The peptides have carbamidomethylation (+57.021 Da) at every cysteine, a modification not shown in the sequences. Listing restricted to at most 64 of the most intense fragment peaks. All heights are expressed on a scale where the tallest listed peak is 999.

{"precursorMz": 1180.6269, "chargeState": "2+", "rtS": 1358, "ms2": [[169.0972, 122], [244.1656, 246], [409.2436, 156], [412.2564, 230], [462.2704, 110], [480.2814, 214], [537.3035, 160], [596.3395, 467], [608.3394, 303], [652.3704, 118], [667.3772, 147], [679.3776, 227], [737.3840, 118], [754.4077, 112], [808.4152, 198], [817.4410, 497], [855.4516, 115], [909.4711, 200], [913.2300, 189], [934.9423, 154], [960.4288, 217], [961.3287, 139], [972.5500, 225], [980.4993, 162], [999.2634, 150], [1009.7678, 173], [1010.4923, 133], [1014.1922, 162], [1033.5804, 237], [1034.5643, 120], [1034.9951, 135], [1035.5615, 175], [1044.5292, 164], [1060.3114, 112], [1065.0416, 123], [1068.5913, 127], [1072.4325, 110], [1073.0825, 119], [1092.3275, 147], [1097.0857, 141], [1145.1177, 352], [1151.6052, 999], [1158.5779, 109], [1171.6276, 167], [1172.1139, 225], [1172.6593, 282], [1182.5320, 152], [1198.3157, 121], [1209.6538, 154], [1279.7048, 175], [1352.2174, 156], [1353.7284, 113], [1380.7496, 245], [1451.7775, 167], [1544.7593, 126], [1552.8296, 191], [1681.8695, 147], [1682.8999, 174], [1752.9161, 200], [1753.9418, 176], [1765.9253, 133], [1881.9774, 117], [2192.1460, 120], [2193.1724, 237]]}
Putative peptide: APPTLQAETATKPQATSAPSPAPK 99%
Mods: none | Molecular formula: C103H170N28O35 | Share of listed intensity explained: 53% | Backbone bonds with an ion: 16 of 23 | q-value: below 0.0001
Marked peaks: {"244.17": "y2", "412.26": "y4", "596.34": "y6", "667.38": "y7", "754.41": "y8", "855.45": "y9", "1151.61": "y12", "1279.70": "y13", "1380.75": "y14", "1451.78": "y15", "1552.83": "y16", "1681.87": "y17", "1752.92": "y18", "2192.15": "y22", "1145.12": "y23++", "169.10": "b2", "480.28": "b5", "608.34": "b6", "679.38": "b7", "808.42": "b8", "909.47": "b9", "980.50": "b10", "1209.65": "b12", "737.38": "y8-NH3", "462.27": "b5-H2O", "1171.63": "precursor-H2O++", "1172.11": "precursor-NH3++", "409.24": "PPTL internal", "537.30": "PPTLQ internal"}

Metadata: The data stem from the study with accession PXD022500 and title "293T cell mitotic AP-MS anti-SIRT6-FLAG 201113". Organism(s): Homo sapiens. The sample: strain: HEK293T; material: cells; treatment: paclitaxel (mitotic arrest); time: mitosis; medium: DMEM with 10% fetal bovine serum; extract: anti-FLAG immunoprecipitation, in-gel digest. The digesting enzyme was trypsin. Mass spectrometer Q Exactive HF, fragmentation HCD.